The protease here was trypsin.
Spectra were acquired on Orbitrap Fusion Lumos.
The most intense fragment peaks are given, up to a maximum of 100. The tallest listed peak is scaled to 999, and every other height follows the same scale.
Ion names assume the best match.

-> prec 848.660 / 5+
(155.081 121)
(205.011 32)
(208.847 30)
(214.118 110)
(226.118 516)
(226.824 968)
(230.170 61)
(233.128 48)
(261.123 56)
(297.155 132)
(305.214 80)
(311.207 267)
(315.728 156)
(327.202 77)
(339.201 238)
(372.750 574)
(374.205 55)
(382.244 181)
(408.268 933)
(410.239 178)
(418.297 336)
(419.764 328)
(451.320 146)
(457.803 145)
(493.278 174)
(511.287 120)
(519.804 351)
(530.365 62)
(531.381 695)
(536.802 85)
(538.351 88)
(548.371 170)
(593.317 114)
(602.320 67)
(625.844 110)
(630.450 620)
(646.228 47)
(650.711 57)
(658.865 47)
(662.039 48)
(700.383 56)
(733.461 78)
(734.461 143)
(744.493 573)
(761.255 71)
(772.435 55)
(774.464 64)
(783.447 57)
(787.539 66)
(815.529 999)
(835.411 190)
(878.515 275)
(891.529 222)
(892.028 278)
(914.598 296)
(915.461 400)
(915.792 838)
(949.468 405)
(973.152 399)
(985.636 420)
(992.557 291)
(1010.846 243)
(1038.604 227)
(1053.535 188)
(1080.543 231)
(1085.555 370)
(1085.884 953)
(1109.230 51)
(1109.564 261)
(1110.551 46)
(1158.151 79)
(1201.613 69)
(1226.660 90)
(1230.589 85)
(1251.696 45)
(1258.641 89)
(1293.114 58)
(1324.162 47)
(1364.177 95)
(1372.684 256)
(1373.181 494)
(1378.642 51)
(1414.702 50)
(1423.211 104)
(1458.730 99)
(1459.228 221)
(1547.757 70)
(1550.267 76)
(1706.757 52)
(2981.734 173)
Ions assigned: 419.764 y7++ | 1038.604 y9 +AE | 519.804 y9++ | 625.844 y11++ +PD | 891.529 y13++ +VK[TMTpro] | 992.557 y15++ +SD | 662.039 y15+++ | 700.383 y16+++ +D | 1201.613 y19++ +GMD | 1258.641 y20++ +N | 1324.162 y21++ +M | 1372.684 y22++ +P | 915.461 y22+++ | 1423.211 y23++ +T | 1458.730 y24++ +A | 1085.555 y28+++ | 1109.230 y29+++ +A | 418.297 b1 +[TMTpro]-I | 531.381 b2 +L | 630.450 b3 +V | 744.493 b4 +N | 815.529 b5 +A | 914.598 b6 +V | 985.636 b7 +A | 511.287 y9-NH3++ | 1364.177 y22-NH3++ | 1414.702 y23-NH3++ | 787.539 a5 | 226.118 internal APG | 297.155 internal APGA | 327.202 internal LVN | 339.201 internal AVAP | 410.239 internal PGAIA | 646.228 internal PMNGMD | 305.214 whole tag | 892.028 y13++ iso1 | 915.792 y22+++ iso1 | 1085.884 y28+++ iso1 | 1373.181 y22++ iso1 | 1459.228 y24++ iso1
Peptide candidates:
- [TMTpro]-ILVNAVAPGAIATPMNGMDDSDVK[TMTpro]PDAEPSIPLRR: 0.99
Mods: a TMTpro tag on the N-terminus and a TMTpro tag on K24 | Molecular formula: C172[13C]14H310N46[15N]4O57S2 | Monoisotopic mass: 4238.2688 Da | Order taken from the database: P8-I11, G17-D19, S21-D22, V23-K24, P25-D26, A27-E28, P29-R35